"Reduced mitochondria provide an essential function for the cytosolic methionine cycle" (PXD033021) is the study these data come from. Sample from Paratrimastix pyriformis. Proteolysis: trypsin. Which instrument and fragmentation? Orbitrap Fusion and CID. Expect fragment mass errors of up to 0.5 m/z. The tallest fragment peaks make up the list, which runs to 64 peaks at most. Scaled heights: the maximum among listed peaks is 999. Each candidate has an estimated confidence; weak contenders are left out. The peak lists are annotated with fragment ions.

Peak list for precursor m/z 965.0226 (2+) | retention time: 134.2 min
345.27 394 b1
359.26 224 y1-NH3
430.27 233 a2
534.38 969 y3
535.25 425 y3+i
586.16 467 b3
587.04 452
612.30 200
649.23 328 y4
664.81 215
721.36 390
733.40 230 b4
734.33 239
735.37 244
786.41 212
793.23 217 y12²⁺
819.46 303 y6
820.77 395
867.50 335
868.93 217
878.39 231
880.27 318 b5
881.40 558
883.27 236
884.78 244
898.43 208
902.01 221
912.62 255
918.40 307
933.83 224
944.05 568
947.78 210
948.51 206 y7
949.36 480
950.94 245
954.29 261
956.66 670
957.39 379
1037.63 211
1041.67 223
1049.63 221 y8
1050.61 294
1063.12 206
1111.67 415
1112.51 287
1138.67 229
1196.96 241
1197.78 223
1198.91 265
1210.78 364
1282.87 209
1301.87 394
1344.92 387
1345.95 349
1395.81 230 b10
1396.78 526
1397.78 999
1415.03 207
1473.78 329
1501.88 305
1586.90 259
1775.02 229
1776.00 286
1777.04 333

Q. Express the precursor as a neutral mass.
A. It is 1928.031 Da, since (m/z − 1.00728) × 2 gives that value.

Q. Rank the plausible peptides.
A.
1. (+229.16)-DIQFFTEVADASK(+229.16) [almost certain]